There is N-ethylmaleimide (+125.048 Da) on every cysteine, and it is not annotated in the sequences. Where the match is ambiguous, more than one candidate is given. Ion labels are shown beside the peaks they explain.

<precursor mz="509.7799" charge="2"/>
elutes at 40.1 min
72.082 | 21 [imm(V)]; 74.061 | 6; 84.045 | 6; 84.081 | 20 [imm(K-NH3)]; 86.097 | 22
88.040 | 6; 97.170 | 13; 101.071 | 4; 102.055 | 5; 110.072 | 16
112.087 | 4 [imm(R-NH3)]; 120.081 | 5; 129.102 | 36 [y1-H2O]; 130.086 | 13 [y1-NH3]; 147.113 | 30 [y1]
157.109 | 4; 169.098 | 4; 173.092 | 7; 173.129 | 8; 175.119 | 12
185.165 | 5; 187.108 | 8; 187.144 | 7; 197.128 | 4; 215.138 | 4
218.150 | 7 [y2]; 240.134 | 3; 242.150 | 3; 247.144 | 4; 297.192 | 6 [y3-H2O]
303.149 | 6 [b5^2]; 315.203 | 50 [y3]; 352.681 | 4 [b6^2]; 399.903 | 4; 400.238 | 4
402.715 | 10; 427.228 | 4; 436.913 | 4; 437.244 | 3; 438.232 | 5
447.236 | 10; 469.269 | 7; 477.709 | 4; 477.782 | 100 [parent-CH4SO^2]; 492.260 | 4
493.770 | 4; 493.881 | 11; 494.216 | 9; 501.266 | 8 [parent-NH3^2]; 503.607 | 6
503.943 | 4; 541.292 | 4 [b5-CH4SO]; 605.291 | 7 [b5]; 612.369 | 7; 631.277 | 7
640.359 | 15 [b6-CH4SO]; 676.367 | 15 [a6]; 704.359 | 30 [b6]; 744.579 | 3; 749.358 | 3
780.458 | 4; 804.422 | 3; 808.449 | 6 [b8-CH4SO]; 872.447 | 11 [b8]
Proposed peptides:
* RVMAM(+15.99)VPAK, 55%
* RVM(+15.99)AMVPAK, 40%
Observed mass: 1017.545 Da

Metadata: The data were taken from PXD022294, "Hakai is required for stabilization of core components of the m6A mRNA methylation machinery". Sample origin: Drosophila melanogaster. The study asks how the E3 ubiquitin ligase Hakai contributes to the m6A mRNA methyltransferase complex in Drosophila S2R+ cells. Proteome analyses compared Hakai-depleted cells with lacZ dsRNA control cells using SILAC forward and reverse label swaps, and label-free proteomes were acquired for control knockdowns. Experimental condition: strain: S2R+; material: cells; genotype: control knockdown (lacZ dsRNA). Proteolysis was carried out with trypsin. Instrument and fragmentation method: Q Exactive Plus, HCD.